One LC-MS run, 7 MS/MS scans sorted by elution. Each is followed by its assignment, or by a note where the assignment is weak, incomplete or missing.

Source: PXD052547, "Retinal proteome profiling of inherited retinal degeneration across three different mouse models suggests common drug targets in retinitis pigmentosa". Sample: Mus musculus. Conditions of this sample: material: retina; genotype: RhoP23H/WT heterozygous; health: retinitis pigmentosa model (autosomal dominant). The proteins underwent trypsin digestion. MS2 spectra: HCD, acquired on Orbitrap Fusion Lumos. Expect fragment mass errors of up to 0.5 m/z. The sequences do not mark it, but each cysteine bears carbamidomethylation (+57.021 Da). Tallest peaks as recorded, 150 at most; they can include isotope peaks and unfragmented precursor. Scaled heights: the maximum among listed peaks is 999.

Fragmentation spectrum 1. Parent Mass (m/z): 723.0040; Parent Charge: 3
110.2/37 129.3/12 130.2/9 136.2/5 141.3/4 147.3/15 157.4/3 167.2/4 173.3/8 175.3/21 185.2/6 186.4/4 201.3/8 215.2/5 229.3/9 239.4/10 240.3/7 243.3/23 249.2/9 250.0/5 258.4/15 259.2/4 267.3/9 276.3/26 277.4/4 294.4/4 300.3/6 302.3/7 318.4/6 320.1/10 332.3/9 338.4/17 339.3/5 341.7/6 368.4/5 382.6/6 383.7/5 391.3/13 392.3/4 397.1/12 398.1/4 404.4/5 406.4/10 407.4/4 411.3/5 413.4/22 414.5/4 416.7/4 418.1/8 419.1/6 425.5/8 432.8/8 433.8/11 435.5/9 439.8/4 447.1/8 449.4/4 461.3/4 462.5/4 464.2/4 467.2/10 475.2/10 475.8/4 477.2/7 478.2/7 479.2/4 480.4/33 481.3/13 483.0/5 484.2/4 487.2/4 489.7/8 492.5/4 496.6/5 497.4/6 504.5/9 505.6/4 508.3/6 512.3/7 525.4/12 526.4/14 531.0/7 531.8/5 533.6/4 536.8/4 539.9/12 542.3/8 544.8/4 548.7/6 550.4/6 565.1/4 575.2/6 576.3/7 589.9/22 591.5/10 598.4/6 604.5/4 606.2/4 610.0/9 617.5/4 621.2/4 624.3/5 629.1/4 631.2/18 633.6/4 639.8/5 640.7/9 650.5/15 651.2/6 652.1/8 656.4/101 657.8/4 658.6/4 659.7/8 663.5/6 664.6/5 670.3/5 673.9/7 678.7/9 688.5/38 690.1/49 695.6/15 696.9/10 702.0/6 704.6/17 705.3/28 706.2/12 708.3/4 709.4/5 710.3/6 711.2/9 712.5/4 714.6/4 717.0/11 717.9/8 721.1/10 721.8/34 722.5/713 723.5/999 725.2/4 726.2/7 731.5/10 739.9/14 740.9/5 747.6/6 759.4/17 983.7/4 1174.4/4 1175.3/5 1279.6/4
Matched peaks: 147.3 is y_1 +K | 276.3 is y_2 +E | 391.3 is y_3 +D | 504.5 is y_4 +I | 591.5 is y_5 +S | 688.5 is y_6 +P | 759.4 is y_7 +A | 656.4 is y_18+++ | 690.1 is y_19+++ +T | 201.3 is b_2 +VT | 338.4 is b_3 +H | 467.2 is b_4 +E | 525.4 is b_10++ | 704.6 is b_13++ +QTE | 739.9 is b_14++ +A | 129.3 is y_1-H2O | 258.4 is y_2-H2O | 695.6 is b_13-H2O++ | 173.3 is a_2 | 717.0 is precursor-H2O+++ | 110.2 is imm. H | 392.3 is y_3 isotope | 505.6 is y_4 isotope
What it could be:
- VTHETSAHEGQTEAPSIDEK at M+1 - 0.90
Modifications: none
Intensity explained: 15%

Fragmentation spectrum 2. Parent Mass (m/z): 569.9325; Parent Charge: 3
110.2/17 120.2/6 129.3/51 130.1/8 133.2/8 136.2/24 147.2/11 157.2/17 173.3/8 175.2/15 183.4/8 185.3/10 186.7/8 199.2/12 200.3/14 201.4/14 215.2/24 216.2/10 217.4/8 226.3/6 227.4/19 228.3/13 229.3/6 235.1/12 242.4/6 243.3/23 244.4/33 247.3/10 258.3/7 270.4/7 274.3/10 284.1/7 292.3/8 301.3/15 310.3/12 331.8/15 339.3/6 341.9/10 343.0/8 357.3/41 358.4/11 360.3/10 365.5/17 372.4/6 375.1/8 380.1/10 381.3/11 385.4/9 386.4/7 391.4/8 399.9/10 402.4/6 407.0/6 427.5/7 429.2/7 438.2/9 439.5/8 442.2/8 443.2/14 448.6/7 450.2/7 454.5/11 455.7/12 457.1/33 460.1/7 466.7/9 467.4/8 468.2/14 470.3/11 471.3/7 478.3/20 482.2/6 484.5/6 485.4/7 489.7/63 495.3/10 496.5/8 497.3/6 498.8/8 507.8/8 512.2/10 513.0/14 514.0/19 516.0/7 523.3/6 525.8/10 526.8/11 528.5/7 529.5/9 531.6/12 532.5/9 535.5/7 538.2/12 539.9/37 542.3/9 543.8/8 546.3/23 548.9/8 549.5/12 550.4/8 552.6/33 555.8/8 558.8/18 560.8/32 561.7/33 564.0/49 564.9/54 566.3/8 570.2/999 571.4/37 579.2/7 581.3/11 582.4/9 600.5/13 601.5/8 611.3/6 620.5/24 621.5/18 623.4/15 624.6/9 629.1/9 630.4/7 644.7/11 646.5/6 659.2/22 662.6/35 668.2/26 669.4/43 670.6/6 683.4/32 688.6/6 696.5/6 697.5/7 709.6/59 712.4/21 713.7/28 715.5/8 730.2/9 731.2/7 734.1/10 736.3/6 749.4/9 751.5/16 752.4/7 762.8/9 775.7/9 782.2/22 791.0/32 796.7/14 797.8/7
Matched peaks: 147.2 is y_1 +K | 244.4 is y_2 +P | 381.3 is y_3 +H | 478.3 is y_4 +P | 620.5 is y_6 +AA | 751.5 is y_7 +M | 489.7 is y_9++ +PE | 539.9 is y_10++ +T | 646.5 is y_13++ +GGV | 730.2 is b_8 | 752.4 is y_7 isotope
What it could be:
- QGDDGGVTPEMAAPHPK at M+1 - 0.98
Modifications: none
Intensity explained: 8%
Source protein: Sentrin-specific protease 7 (Senp7, Q8BUH8)

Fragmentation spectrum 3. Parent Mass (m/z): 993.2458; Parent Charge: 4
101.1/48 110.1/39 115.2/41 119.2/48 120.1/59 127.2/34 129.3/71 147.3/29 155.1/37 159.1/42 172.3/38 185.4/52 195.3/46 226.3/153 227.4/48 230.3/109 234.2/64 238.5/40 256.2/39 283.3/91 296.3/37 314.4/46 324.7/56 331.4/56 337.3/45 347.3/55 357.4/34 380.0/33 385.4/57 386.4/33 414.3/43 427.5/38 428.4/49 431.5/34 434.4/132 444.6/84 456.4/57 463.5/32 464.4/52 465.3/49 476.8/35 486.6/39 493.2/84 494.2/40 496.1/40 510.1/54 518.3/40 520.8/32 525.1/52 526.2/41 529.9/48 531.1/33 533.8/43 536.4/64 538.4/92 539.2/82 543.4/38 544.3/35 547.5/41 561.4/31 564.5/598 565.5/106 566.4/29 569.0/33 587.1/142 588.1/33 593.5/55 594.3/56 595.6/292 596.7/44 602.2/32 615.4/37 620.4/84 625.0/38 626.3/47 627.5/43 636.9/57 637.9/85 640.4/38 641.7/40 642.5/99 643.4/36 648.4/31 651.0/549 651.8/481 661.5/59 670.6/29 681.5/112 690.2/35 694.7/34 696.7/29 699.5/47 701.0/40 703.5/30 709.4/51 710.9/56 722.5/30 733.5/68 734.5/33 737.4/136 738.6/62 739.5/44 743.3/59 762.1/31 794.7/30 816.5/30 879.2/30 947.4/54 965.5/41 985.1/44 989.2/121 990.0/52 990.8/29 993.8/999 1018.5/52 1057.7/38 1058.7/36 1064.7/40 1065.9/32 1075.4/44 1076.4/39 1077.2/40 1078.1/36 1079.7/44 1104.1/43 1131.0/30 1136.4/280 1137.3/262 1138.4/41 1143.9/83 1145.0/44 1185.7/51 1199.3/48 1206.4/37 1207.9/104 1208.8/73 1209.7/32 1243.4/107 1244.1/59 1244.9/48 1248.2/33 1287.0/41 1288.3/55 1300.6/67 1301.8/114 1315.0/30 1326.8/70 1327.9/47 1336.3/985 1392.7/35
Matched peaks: 147.3 is y_1 +K | 234.2 is y_2 +S | 347.3 is y_3 +L | 434.4 is y_4 +S | 620.4 is y_6 +SV | 733.5 is y_7 +L | 1301.8 is y_12 | 1207.9 is y_21++ | 1136.4 is y_31+++ | 493.2 is b_4 | 564.5 is b_5 +A | 661.5 is b_6 +P | 444.6 is b_8++ +PE | 1018.5 is b_9 +M | 538.4 is b_10++ +G | 587.1 is b_11++ +P | 1300.6 is b_12 +Q | 651.0 is b_12++ | 1143.9 is y_20++ or b_21-H2O++ | 989.2 is precursor-H2O++++ | 110.1 is imm. H | 120.1 is imm. F | 159.1 is imm. W | 565.5 is b_5 isotope | 734.5 is y_7 isotope
What it could be:
- KVQHAPPEMGPQPSAEASWQFFMSDKPLN(+0.98)LSVSLSK - 0.45
- KVQHAPPEMGPQPSAEASWQ(+0.98)FFMSDKPLNLSVSLSK - 0.25
- KVQHAPPEMGPQPSAEASWQFFMSDKPLNLSVSLSK at M+1 - 0.15
- KVQHAPPEMGPQ(+0.98)PSAEASWQFFMSDKPLNLSVSLSK - 0.10
Source protein: S-arrestin (Sag, P20443)

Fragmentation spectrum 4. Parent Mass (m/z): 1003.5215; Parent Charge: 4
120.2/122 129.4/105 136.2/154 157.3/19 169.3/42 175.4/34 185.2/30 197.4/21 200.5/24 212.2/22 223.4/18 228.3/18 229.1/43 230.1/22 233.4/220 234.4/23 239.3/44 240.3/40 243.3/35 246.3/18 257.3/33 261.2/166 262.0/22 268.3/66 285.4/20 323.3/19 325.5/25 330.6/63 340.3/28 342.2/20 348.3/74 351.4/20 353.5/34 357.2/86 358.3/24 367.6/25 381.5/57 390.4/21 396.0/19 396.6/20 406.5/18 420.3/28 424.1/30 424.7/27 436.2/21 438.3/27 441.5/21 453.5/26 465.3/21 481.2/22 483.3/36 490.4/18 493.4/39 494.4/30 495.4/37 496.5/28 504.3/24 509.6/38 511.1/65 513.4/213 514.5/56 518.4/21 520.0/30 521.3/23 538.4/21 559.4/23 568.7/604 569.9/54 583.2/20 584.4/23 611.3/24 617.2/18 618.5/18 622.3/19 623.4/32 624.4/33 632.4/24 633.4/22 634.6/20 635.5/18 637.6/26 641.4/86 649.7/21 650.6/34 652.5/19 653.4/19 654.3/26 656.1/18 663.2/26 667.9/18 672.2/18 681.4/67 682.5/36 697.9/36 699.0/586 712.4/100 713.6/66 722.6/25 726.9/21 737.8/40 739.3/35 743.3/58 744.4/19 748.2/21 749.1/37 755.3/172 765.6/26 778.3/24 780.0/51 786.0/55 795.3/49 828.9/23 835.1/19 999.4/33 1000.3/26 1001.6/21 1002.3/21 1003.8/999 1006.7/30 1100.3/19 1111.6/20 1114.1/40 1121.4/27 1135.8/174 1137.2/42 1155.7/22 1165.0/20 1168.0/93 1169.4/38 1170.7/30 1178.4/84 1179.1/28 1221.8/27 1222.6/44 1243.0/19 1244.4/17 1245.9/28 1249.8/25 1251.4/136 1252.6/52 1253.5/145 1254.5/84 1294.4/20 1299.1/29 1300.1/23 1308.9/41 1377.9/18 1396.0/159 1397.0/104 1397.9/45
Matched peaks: 513.4 is y_5 | 641.4 is y_6 +K | 712.4 is y_7 +A | 1135.8 is y_10 +PYY | 568.7 is y_10++ | 1396.0 is y_12 +PY | 755.3 is y_13++ +L | 1253.5 is y_22++ | 261.2 is b_2 +YP | 348.3 is b_3 +S | 511.1 is b_4 +Y | 681.4 is b_6 +GL | 795.3 is b_7 +N | 1178.4 is b_20++ | 233.4 is a_2 | 120.2 is imm. F | 136.2 is imm. Y | 514.5 is y_5 isotope | 682.5 is b_6 isotope | 1397.0 is y_12 isotope
What it could be:
- YPSYGLNYYQQKPVALINNQFLPYPYYAKPAAVR at M+1 - 0.35
- other - 0.65

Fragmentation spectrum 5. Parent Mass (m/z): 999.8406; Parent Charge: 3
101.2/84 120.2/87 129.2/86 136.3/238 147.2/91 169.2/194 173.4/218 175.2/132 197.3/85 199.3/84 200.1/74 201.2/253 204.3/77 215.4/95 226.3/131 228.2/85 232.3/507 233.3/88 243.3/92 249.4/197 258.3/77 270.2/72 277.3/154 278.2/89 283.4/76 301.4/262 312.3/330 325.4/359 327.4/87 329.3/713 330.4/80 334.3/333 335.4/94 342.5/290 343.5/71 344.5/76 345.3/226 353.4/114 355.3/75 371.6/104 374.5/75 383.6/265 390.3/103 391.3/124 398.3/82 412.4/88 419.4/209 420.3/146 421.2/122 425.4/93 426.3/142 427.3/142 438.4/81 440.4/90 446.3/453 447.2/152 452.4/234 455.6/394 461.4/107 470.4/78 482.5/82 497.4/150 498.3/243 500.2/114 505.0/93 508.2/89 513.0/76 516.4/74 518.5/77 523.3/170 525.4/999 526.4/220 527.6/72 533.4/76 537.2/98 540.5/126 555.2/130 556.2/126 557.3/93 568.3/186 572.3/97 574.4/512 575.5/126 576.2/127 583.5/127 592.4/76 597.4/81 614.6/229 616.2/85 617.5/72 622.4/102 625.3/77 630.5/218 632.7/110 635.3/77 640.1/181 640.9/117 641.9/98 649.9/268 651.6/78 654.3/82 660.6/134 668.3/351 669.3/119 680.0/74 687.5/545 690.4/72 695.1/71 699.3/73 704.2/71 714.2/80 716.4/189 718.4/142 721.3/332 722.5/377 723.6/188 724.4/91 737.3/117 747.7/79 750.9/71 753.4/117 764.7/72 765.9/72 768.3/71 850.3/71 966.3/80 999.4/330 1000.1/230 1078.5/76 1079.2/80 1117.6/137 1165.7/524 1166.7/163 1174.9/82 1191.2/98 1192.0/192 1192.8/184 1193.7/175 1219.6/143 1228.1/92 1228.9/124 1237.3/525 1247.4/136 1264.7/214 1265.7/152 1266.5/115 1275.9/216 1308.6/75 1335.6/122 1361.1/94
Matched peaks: 175.2 is y_1 +R | 232.3 is y_2 +G | 345.3 is y_3 +L | 446.3 is y_4 +T | 574.4 is y_5 +Q | 687.5 is y_6 +I | 344.5 is y_6++ | 1165.7 is y_10 | 583.5 is y_10++ | 1264.7 is y_11 +V | 1335.6 is y_12 +A | 747.7 is y_14++ +AS | 201.2 is b_2 +TV | 329.3 is b_3 +Q | 426.3 is b_4 +P | 525.4 is b_5 +V | 622.4 is b_6 +P | 753.4 is b_7 +M | 695.1 is b_14++ | 398.3 is a_4 | 497.4 is a_5 | 136.3 is imm. Y | 447.2 is y_4 isotope | 526.4 is b_5 isotope | 575.5 is y_5 isotope | 1166.7 is y_10 isotope | 1265.7 is y_11 isotope
What it could be:
- TVQPVPMGPDGLPVDASAVSNNYIQTLGR at M+1 - 0.50
- other - 0.50

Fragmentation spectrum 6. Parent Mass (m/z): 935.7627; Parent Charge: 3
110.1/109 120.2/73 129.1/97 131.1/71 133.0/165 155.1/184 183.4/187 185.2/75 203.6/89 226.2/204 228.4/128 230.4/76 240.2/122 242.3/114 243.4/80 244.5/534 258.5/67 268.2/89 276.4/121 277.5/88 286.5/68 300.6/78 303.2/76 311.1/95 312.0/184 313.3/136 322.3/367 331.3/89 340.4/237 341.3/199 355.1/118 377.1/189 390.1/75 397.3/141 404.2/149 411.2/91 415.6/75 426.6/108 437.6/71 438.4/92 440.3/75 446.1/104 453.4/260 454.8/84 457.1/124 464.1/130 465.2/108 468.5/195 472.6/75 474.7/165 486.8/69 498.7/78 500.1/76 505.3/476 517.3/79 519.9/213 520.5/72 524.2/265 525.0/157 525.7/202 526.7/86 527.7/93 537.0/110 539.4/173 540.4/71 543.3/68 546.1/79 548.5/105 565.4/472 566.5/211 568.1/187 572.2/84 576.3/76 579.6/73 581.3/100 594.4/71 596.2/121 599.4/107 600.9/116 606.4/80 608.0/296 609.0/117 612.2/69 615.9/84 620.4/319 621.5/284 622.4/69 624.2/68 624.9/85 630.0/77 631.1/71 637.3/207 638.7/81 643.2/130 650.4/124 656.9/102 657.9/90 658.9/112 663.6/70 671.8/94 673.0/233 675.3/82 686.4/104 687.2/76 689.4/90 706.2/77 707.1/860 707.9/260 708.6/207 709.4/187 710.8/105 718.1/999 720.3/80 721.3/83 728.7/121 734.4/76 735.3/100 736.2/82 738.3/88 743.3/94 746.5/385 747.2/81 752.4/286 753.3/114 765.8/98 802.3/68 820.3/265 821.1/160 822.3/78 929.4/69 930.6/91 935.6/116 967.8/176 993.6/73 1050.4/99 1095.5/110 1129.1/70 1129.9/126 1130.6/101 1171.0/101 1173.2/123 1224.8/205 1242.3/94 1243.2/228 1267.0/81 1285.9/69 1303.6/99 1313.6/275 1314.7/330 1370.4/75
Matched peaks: 244.5 is y_2 +PK | 404.2 is y_3 +C | 505.3 is y_4 +T | 620.4 is y_5 +D | 707.1 is y_6 +S | 820.3 is y_7 +I | 1095.5 is y_9 +QF | 718.1 is y_12++ +PLE | 746.5 is y_13++ +G | 1242.3 is y_22++ | 185.2 is b_2 +AI | 322.3 is b_3 +H | 453.4 is b_4 +M | 524.2 is b_5 +A | 637.3 is b_6 +L | 752.4 is b_7 +D | 537.0 is b_9++ +CC | 565.4 is b_10++ +G | 1313.6 is b_12 +IA | 1370.4 is b_13 +G | 129.1 is y_1-H2O | 226.2 is y_2-H2O | 802.3 is y_7-H2O | 110.1 is imm. H | 120.2 is imm. F | 753.3 is b_7 isotope | 821.1 is y_7 isotope
What it could be:
- AIHMALDCCGIAGPLEQFISDTCPK at M+1 - 0.45
- other - 0.55

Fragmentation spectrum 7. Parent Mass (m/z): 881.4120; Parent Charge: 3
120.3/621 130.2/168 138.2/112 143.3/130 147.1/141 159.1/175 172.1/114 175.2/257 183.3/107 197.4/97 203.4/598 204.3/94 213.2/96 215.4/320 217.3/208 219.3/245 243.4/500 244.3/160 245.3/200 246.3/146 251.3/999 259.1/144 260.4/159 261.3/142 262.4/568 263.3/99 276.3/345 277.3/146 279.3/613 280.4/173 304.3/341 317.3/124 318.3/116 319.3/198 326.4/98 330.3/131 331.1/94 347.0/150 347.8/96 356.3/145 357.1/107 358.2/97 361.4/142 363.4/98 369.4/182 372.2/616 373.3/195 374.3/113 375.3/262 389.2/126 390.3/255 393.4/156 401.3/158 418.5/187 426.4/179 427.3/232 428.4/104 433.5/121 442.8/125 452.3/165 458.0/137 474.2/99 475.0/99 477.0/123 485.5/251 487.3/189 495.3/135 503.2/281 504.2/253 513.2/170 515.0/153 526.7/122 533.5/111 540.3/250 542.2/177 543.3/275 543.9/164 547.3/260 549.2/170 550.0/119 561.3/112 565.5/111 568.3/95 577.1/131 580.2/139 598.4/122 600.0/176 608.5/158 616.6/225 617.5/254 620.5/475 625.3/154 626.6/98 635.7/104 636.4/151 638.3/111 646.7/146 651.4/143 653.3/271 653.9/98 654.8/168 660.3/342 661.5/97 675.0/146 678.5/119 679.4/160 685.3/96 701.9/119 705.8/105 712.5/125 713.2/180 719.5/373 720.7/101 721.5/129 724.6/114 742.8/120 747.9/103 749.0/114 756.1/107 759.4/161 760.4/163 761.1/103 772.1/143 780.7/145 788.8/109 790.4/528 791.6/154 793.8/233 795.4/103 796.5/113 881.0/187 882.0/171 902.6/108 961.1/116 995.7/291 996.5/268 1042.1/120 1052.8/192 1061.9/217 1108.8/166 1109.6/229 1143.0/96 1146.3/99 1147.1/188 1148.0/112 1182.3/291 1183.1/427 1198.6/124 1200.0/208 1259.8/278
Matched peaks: 175.2 is y_1 +R | 304.3 is y_2 +E | 547.3 is y_4 +NE | 1198.6 is y_9 | 1108.8 is y_19++ | 1182.3 is y_20++ +F | 279.3 is b_2 +FM | 426.4 is b_3 +F | 540.3 is b_4 +N | 653.3 is b_5 +I | 251.3 is a_2 | 120.3 is imm. F | 159.1 is imm. W
What it could be:
- FMFNIADGGFTELHSLWQNEER at M+1 - 0.90
Modifications: none
Intensity explained: 16%
Source protein: Chromodomain-helicase-DNA-binding protein 4 (Chd4, Q6PDQ2)